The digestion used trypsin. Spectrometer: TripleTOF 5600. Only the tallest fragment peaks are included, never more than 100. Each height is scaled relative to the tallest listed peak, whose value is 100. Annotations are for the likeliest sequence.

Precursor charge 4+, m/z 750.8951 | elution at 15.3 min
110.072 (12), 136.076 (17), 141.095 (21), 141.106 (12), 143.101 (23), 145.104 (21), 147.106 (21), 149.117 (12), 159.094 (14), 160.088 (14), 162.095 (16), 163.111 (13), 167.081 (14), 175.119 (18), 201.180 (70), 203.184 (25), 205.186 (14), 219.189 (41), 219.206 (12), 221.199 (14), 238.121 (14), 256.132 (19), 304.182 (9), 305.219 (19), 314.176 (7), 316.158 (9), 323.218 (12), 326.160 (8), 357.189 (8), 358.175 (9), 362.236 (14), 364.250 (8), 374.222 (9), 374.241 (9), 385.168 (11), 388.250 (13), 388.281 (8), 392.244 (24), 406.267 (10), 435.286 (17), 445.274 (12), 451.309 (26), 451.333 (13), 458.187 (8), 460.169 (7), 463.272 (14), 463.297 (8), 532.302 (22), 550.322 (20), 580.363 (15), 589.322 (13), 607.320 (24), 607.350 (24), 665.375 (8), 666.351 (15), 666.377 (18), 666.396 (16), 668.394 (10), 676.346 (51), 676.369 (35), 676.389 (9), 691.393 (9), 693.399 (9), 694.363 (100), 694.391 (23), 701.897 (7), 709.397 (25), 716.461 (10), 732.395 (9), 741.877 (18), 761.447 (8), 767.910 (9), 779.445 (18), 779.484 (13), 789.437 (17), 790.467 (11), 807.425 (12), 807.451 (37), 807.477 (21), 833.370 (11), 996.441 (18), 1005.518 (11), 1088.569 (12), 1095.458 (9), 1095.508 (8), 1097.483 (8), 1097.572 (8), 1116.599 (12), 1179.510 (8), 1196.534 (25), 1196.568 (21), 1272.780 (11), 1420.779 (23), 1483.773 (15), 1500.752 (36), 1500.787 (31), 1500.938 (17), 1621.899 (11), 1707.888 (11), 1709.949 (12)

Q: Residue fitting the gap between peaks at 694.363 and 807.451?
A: The interval measures 113.088 and matches leucine or isoleucine (L/I), residue mass 113.084.

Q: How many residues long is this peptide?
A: A total of 20 residues.

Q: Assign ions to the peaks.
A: 580.363 y2 +EK[iTRAQ8plex], 709.397 y3 +E, 694.391 y6²⁺ +DMK[iTRAQ8plex], 767.910 y7²⁺ +F, 1621.899 y8 +S, 1005.518 y12²⁺, 1097.572 y14²⁺ +PS, 392.244 b1 +[iTRAQ8plex]-S, 550.322 b3 +AS, 694.363 b5 +GS, 807.451 b6 +I, 691.393 y3-H2O, 1088.569 y14-H2O²⁺, 445.274 b2-H2O, 532.302 b3-H2O, 589.322 b4-H2O, 676.346 b5-H2O, 789.437 b6-H2O, 364.250 a1, 435.286 a2, 1500.787 precursor²⁺

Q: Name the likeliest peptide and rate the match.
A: [iTRAQ8plex]-SASGSIPSAETSSFDMK[iTRAQ8plex]EEK[iTRAQ8plex]
Estimated confidence: 99%
Alternatives: none